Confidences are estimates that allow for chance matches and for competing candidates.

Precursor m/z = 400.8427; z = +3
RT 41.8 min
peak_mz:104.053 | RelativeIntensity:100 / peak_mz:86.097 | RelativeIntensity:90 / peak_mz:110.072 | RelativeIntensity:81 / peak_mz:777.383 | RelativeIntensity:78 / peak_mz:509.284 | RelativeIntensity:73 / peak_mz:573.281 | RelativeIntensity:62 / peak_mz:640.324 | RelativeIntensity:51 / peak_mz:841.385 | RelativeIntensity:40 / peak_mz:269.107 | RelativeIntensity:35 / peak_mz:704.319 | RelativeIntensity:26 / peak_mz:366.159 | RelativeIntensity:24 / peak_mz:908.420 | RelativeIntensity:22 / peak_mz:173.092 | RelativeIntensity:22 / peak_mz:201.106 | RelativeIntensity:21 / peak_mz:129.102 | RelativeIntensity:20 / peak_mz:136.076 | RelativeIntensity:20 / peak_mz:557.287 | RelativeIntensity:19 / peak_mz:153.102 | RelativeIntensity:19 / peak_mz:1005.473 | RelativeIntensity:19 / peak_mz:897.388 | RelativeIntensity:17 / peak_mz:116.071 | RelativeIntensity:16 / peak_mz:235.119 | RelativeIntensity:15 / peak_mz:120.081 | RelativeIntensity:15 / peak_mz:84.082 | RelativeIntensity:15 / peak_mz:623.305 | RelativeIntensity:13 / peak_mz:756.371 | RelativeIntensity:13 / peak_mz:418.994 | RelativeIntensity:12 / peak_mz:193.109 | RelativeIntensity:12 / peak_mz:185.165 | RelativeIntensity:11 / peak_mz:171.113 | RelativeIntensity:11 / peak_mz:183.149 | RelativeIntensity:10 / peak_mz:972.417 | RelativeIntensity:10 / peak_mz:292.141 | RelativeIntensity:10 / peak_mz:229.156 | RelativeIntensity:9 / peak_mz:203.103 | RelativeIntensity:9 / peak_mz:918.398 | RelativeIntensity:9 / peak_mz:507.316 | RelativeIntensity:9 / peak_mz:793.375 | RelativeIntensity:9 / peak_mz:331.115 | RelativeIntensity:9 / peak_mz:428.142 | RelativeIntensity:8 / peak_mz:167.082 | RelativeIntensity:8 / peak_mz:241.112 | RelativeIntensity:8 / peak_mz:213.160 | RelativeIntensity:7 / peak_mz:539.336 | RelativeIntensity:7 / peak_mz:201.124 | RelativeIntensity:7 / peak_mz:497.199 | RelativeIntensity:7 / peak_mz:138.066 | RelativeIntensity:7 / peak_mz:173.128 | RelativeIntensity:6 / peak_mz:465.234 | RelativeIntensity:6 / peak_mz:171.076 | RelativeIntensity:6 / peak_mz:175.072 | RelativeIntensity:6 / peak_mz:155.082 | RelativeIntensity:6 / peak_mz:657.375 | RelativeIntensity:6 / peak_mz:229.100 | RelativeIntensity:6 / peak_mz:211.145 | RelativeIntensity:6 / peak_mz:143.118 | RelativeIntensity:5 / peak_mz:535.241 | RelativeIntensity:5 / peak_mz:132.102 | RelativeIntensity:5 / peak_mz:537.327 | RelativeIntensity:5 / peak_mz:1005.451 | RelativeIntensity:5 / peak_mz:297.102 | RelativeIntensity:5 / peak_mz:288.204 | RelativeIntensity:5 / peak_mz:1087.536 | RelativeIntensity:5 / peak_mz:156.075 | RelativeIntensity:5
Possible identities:
#1 MPMHMPRM[Oxidation]PG (prob. 55%)
#2 MPMHM[Oxidation]PRMPG (prob. 40%)
The fragments leave the site open.
Species: Homo sapiens
Measured neutral mass: 1199.506 Da
Annotation (top candidate): 104.053 [Imm-M]; 110.072 [Imm-H]; 155.082 [y2-H2O+]; 173.092 [y2+]; 201.106 [a2+]; 229.100 [b2+]; 366.159 [PMH internal]; 497.199 [b4+]; 509.284 [y5-CH4SO+]; 535.241 [y9++]; 573.281 [y5+]; 640.324 [y6-CH4SO+]; 704.319 [y6+]; 777.383 [y7-CH4SO+]; 841.385 [y7+]; 908.420 [y8-CH4SO+]; 972.417 [y8+]; 1005.473 [y9-CH4SO+]

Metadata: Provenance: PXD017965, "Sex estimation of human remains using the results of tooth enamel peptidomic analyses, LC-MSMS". The material is from Homo sapiens. The study tests whether LC-MS/MS peptidomics of tooth enamel can estimate the sex of human remains by detecting X- and Y-chromosome amelogenin peptides. Teeth from 23 individuals of different archaeological age, preservation state and tooth generation (deciduous and permanent) were acid-etched and analysed. Two teeth were etched three times in succession; the others were etched once. Sample details: material: tooth enamel (archaeological remains). No protease digestion was performed before the peptides were measured. The mass spectrometer used for acquisition was Q Exactive.